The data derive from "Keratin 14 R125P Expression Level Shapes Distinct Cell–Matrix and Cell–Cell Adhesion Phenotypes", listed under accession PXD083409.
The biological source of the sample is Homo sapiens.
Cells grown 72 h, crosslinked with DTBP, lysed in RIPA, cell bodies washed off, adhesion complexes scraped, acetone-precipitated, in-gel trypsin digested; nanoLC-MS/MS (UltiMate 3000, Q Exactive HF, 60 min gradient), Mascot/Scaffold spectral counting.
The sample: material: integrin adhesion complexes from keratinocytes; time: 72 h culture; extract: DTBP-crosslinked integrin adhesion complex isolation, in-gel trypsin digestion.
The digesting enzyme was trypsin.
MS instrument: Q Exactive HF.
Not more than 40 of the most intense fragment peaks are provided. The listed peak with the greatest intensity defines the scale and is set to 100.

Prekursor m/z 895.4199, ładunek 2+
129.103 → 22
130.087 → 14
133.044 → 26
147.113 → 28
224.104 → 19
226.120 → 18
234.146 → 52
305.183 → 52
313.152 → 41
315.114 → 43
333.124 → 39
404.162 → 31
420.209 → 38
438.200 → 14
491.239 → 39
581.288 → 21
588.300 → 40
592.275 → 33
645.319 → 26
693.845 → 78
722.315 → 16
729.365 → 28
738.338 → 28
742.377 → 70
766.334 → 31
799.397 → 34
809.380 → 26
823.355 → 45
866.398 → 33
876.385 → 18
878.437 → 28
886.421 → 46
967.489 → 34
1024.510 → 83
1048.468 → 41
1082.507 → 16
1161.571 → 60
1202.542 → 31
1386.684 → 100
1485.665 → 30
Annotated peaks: 129.103 = y1-18, 130.087 = y1-17, 133.044 = imm C(cam), 147.113 = y1, 226.120 = PQ internal, 234.146 = y2, 305.183 = y3, 315.114 = b3-18, 333.124 = b3, 404.162 = b4, 420.209 = y4, 438.200 = PGPAD internal, 491.239 = PQHGA internal, 581.288 = y13^2, 588.300 = y6, 645.319 = y7, 693.845 = y15^2, 729.365 = y16^2, 738.338 = a7, 742.377 = y8, 766.334 = b7, 799.397 = y9, 809.380 = y17^2, 823.355 = b8, 876.385 = b9-18, 878.437 = y10-18, 886.421 = precursor-18^2, 967.489 = y11, 1024.510 = y12, 1048.468 = b11, 1161.571 = y13, 1202.542 = b13, 1386.684 = y15, 1485.665 = b16
Interpretation: ATC[Carbamidomethyl]APQHGAPGPGPADASK (99%)
Modified residues: carbamidomethylation on C3
Precursor error: +2.2 ppm
Matched intensity: 89%
Backbone bonds with an ion: 14 of 18
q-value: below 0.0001
Source protein: Filamin-A (FLNA, P21333)
Organism: Homo sapiens
Neutral mass: 1788.825 Da
Stretches of unproven order: A1-T2, P5-Q6, A9-P10, P14-A15